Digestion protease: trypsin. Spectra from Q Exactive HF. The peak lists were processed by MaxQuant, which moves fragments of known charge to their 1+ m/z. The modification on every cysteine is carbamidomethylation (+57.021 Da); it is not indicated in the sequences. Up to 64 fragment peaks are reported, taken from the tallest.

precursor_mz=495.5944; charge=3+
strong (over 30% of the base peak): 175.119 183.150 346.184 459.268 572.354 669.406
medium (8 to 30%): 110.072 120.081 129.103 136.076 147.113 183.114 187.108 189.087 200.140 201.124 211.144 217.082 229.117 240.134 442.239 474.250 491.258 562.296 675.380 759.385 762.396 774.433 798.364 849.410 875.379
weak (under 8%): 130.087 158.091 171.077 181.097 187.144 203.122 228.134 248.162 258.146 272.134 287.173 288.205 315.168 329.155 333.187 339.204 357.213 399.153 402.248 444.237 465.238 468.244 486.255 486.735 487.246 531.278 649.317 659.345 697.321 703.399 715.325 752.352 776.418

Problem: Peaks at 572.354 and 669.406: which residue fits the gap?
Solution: The gap comes to 97.052. The residue that fits is proline (P), residue mass 97.053.

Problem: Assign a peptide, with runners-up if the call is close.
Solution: {"EKVEDNTPILGNR": "99%"}

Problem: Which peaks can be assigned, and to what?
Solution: 158.091 is y1-17 | 175.119 is y1 | 183.150 is internal-PI-28 | 201.124 is internal-VE-28 | 211.144 is internal-PI | 229.117 is internal-VE | 240.134 is b2-18 | 258.146 is b2 | 272.134 is y2-17 | 329.155 is y3-17 | 339.204 is b3-18 | 346.184 is y3 | 357.213 is b3 | 442.239 is y4-17 | 459.268 is y4 | 468.244 is b4-18 | 486.255 is b4 | 491.258 is y9-18^2 | 572.354 is y5 | 669.406 is y6 | 697.321 is b6-18 | 715.325 is b6 | 798.364 is b7-18

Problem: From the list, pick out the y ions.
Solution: y1, y3, y4, y5 and y6.

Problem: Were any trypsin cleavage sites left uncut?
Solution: Yes: after K2 (1 in all).

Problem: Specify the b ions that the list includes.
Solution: b2, b3, b4 and b6.

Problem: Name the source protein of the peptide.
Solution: Clathrin heavy chain (SMACR_05963, A0A8S8ZQY1), residues 1636 to 1648.